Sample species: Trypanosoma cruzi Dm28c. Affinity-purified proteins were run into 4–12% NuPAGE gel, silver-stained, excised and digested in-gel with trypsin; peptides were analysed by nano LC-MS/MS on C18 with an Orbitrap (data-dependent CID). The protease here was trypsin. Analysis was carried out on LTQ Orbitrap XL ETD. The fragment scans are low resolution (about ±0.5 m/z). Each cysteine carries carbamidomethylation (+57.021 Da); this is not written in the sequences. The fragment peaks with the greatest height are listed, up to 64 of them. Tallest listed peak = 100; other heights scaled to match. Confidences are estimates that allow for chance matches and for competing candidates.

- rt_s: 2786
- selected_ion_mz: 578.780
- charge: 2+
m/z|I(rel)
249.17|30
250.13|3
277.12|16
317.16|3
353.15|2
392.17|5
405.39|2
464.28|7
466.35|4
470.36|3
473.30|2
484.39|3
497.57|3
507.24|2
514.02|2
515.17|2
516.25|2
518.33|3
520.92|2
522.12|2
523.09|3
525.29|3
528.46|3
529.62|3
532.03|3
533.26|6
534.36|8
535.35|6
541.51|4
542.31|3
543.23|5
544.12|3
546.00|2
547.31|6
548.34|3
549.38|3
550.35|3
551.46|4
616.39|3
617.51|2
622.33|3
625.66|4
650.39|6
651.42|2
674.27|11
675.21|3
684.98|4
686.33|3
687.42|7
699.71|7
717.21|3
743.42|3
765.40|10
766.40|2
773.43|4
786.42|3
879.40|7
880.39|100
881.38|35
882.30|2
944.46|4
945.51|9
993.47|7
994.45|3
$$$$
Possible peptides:
* YLN[Deamidated]DDAFVAK - confident
Formula: C53H77N11O18
Protein: Uncharacterized protein (TCDM_06825, V5BFQ6)
Residues: 404-413
Taxon: Trypanosoma cruzi
Measured neutral mass: 1155.545 Da
Labelled peaks:
* 317.16 = y3
* 464.28 = y4
* 650.39 = y6
* 765.40 = y7
* 880.39 = y8
* 277.12 = b2
* 392.17 = b3
* 507.24 = b4
* 622.33 = b5
* 518.33 = y5-NH3
* 249.17 = a2
* 651.42 = y6+i
* 766.40 = y7+i
* 881.38 = y8+i